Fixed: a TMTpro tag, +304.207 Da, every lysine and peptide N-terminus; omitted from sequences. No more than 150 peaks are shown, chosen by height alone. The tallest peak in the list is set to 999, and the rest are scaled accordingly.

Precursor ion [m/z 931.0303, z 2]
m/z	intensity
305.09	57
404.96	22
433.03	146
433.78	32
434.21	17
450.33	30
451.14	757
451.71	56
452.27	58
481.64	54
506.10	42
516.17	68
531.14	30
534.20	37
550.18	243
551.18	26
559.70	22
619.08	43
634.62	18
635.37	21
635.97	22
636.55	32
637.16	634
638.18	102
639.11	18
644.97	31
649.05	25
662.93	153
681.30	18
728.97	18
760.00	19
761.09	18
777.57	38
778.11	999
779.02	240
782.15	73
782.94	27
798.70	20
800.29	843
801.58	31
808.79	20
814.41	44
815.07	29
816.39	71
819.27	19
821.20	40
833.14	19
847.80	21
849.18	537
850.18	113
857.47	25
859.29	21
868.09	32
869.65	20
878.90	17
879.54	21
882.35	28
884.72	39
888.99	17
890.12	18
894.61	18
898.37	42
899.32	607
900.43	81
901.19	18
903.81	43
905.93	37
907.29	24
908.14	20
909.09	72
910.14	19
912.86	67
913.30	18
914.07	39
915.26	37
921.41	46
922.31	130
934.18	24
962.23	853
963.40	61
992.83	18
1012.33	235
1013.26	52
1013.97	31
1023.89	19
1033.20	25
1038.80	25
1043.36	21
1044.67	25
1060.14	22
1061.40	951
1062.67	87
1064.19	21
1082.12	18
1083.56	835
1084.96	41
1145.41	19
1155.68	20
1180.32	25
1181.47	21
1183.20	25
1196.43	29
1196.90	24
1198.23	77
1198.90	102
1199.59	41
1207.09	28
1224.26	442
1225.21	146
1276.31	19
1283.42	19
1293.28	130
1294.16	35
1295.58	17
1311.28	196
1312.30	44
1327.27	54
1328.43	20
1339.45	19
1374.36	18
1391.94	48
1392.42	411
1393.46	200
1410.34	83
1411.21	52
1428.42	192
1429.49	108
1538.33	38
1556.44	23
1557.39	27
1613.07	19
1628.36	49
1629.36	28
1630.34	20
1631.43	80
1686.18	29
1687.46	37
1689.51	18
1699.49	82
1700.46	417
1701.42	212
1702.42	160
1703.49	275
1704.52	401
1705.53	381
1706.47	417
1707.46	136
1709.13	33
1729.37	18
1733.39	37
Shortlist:
1. QTEDAIVYSVK (very high)
PTMs: only the fixed ones; Chemical formula: C71[13C]14H139N15[15N]4O26; Monoisotopic mass: 1860.0490 Da; Precursor mass error: -1.6 ppm
Marked peaks: 451.14 y1, 550.18 y2, 637.16 y3, 800.29 y4, 899.32 y5, 1012.33 y6, 1083.56 y7, 1428.42 y10, 433.03 b1, 534.20 b2, 662.93 b3, 778.11 b4, 849.18 b5, 962.23 b6, 1061.40 b7, 1224.26 b8, 1311.28 b9, 1410.34 b10, 619.08 y3-H2O, 782.15 y4-H2O, 882.35 y5-NH3, 516.17 b2-H2O, 644.97 b3-H2O, 1043.36 b7-H2O, 1293.28 b9-H2O, 1392.42 b10-H2O, 404.96 a1, 506.10 a2, 551.18 y2 13C, 638.18 y3 13C, 779.02 b4 13C, 850.18 b5 13C, 900.43 y5 13C, 963.40 b6 13C, 1013.26 y6 13C, 1225.21 b8 13C, 1294.16 b9-H2O 13C, 1312.30 b9 13C, 1411.21 b10 13C, 1429.49 y10 13C

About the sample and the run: Source organism: Bacillus phage SPO1. The study asks which proteins in Bacillus phage SPO1-infected cell lysate bind the bacterial immune signal 3′3′-cGAMP, as part of discovering the anti-CBASS protein Acb4. Lysates were incubated with buffer, 3′3′-cGAMP or 3′3′-cGG, heated across a temperature gradient, and the soluble proteins were compared by TMT-multiplexed proteome integral solubility alteration (PISA) proteomics. The sample: material: phage-infected cell lysate; extract: soluble protein after heat treatment (PISA); multiplexed conditions: buffer control, 3′3′-cGAMP 200 µM, 3′3′-cGG 200 µM; heat gradient 48–58 °C. Digestion of the proteins employed trypsin. Mass spectrometer Orbitrap Eclipse, fragmentation CID. Fragment m/z values are accurate only to about 0.5.